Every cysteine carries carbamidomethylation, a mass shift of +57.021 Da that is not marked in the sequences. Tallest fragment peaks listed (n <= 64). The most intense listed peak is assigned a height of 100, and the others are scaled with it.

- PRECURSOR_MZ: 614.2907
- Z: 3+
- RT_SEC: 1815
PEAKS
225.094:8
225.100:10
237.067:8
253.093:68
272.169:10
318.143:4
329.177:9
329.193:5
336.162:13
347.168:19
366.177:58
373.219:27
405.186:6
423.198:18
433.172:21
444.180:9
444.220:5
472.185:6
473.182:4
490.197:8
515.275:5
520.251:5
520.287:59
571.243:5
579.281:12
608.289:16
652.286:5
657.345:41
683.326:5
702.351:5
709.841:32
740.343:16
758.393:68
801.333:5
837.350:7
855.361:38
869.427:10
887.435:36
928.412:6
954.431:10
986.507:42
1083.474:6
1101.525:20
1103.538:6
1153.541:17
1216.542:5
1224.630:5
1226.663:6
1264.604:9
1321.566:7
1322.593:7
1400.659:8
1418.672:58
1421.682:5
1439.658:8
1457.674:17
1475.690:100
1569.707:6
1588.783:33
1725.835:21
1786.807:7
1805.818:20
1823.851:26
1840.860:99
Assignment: DHLGPGYDVETHFTPR - confident
Modified residues: none
Formula: C82H117N23O26
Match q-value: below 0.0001
Organism: Caulobacter vibrioides
Neutral mass: 1839.850 Da
Residues whose order the peaks leave open: P15-R16
Identified fragments: 1475.690 is y(13)+, 1840.860 is parent+, 253.093 is b(2)+, 758.393 is y(6)+, 520.287 is y(4)+, 366.177 is b(3)+, 1418.672 is y(12)+, 986.507 is y(8)+, 657.345 is y(5)+, 855.361 is b(8)+, 887.435 is y(7)+, 1588.783 is y(14)+, 709.841 is y(12)++, 373.219 is y(3)+, 1725.835 is y(15)+, 433.172 is internal PGYD, 1101.525 is y(9)+, 423.198 is b(4)+, 1457.674 is y(13)-H2O+, 740.343 is b(7)+, 608.289 is parent-H2O+++, 272.169 is y(2)+, 225.100 is a(2)+, 954.431 is b(9)+, 869.427 is y(7)-H2O+, 329.177 is y(5)++, 1264.604 is y(10)+, 1400.659 is y(12)-H2O+, 837.350 is b(8)-H2O+, 1321.566 is b(12)+, 1569.707 is b(14)+, 1083.474 is b(10)+, 405.186 is b(4)-H2O+, 444.220 is y(7)++, 520.251 is b(5)+, 652.286 is b(12)-H2O++, 318.143 is internal PGY

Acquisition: The sample originates from Caulobacter vibrioides NA1000. Recorded for this sample: strain: NA1000; material: whole cells. Digest: trypsin. Mass spectrometer: timsTOF Pro.